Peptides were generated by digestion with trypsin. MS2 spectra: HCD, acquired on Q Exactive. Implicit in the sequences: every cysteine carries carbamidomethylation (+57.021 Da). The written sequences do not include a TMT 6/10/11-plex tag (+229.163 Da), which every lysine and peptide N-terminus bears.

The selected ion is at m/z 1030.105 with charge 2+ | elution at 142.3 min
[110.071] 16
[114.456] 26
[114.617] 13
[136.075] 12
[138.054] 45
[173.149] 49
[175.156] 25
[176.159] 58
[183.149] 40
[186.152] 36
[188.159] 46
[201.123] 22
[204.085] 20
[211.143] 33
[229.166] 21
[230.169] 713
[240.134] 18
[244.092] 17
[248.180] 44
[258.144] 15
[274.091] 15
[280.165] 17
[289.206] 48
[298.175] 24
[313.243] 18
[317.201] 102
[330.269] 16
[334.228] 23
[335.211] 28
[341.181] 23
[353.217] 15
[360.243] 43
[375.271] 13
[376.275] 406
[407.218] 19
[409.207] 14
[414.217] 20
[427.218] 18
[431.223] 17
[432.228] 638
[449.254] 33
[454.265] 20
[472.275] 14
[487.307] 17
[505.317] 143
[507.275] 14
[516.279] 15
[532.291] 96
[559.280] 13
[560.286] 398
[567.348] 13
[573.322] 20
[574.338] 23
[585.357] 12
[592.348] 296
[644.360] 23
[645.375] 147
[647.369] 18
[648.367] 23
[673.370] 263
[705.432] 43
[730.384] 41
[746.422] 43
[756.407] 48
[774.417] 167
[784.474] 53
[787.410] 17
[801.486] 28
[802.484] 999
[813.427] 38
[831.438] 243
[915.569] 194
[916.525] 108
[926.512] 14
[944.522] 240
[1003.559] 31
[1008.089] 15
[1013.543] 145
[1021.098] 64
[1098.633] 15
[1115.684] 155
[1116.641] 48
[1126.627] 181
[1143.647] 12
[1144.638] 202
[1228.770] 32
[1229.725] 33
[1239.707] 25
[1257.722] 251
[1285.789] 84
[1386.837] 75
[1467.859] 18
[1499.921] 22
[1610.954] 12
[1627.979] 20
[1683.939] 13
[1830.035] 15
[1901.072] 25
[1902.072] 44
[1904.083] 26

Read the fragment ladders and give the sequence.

Given a precursor m/z of 1030.105 and a charge of 2+, the neutral mass equals 2058.195 Da.

y ladder (C-terminus first), start = water + proton (19.018):
y1 376.275: +357.257 = K(+229.16)
y2 505.317: +129.042 = E
y3 592.348: +87.031 = S
y4 705.432: +113.084 = L/I
y5 802.484: +97.052 = P
y6 915.569: +113.085 = L/I
y8 1115.684: +200.115 = a gap (could be L/I + S, or T + V, in either order)
y9 1228.770: +113.086 = L/I
y10 1285.789: +57.019 = G
y11 1386.837: +101.048 = T
y12 1499.921: +113.084 = L/I
y13 1627.979: +128.058 = Q
Subtract the last y ion from the whole peptide (MH+): 431.22 = a gap (could be A + M, or D + S, after taking off the terminal +229.16, in either order)

b ladder, starting at 1.007 for a proton, read from the N-terminus:
b1 317.201: +316.194 = S with the terminal +229.16
b2 432.228: +115.027 = D
b3 560.286: +128.058 = Q
b4 673.370: +113.084 = L/I
b5 774.417: +101.047 = T
b6 831.438: +57.021 = G
b7 944.522: +113.084 = L/I
b9 1144.638: +200.116 = a gap (could be L/I + S, or T + V, in either order)
b10 1257.722: +113.084 = L/I
b12 1467.859: +210.137 = a gap (could be L/I + P, in either order)
b14 1683.939: +216.080 = a gap (could be D + T, or E + S, in either order)
Last b ion to whole peptide (MH+, less water): 357.25 = K(+229.16)

Result: SDQLTGL<gap 200.116>LPLSEK, incomplete where a mass is shown. Read L as L or I.

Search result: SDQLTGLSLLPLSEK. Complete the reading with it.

- SL: calculated 200.116, observed 200.116
Whole peptide: calculated 2058.198 Da, measured 2058.195.

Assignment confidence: confident, 99%
Assigned peaks: {"int LP-CO": 183.149, "int LS": 201.123, "int LP": 211.143, "cleaved tag": 230.169, "int GLS-H2O": 240.134, "int DQ": 244.092, "int GLS": 258.144, "int PLS-H2O": 280.165, "a1": 289.206, "int PLS": 298.175, "b1": 317.201, "y1": 376.275, "b2-H2O": 414.217, "int PLSE": 427.218, "b2": 432.228, "y2-H2O": 487.307, "y2": 505.317, "a3": 532.291, "b3": 560.286, "y3-H2O": 574.338, "y3": 592.348, "a4": 645.375, "b4": 673.370, "y4": 705.432, "a5": 746.422, "b5-H2O": 756.407, "b5": 774.417, "y5-H2O": 784.474, "y5": 802.484, "b6-H2O": 813.427, "b6": 831.438, "y6": 915.569, "a7": 916.525, "b7-H2O": 926.512, "b7": 944.522, "b8-H2O": 1013.543, "prec-H2O^2": 1021.098, "y8": 1115.684, "a9": 1116.641, "b9-H2O": 1126.627, "b9": 1144.638, "y9": 1228.770, "a10": 1229.725, "b10-H2O": 1239.707, "b10": 1257.722, "y10": 1285.789, "y11": 1386.837, "b12": 1467.859, "y12": 1499.921, "y13-NH3": 1610.954, "y13": 1627.979, "b14": 1683.939}